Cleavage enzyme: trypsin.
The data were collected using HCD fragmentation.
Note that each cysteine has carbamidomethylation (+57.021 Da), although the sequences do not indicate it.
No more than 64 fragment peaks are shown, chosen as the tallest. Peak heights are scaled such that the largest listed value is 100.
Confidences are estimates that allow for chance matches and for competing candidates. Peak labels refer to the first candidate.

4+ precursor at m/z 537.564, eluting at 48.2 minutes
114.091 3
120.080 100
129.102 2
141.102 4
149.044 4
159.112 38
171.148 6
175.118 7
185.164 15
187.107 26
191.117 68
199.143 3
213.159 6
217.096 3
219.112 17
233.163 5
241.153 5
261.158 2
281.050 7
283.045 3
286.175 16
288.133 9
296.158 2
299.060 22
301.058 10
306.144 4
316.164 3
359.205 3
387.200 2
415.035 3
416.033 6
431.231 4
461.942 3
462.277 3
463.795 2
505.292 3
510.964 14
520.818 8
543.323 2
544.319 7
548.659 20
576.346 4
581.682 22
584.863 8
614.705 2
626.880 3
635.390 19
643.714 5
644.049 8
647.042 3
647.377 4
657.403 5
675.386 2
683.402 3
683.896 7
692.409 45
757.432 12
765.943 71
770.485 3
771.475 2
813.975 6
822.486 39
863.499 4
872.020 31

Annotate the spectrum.
  175.12 y1 +R
  431.23 y3 +QQ
  544.32 y4 +I
  657.40 y5 +L
  770.49 y6 +I
  463.80 y7++ +R
  520.82 y8++ +N
  584.86 y9++ +K
  635.39 y10++ +T
  692.41 y11++ +N
  461.94 y11+++
  765.94 y12++ +F
  510.96 y12+++
  822.49 y13++ +L
  548.66 y13+++
  872.02 y14++ +V
  581.68 y14+++
  614.71 y15+++ +V
  643.71 y16+++ +S
  219.11 b2 +AF
  306.14 b3 +S
  576.35 y9-NH3++
  626.88 y10-NH3++
  683.40 y11-H2O++
  683.90 y11-NH3++
  757.43 y12-NH3++
  813.98 y13-NH3++
  863.50 y14-NH3++
  288.13 b3-H2O
  387.20 b4-H2O
  191.12 a2
  159.11 SV-CO internal
  171.15 VV-CO internal
  185.16 VL-CO internal
  187.11 SV internal
  199.14 VV internal
  213.16 VL internal
  233.16 LF-CO internal
  261.16 LF internal
  286.18 SVV internal
  120.08 immonium F
  462.28 y11+++ 13C
  644.05 y16+++ 13C

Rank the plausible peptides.
AFSVVLFNTKNRILIQQR [0.99]

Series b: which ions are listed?
b2 and b3.

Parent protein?
Isopentenyl-diphosphate delta-isomerase 2 (IDI2, Q9BXS1), residues 53 to 70.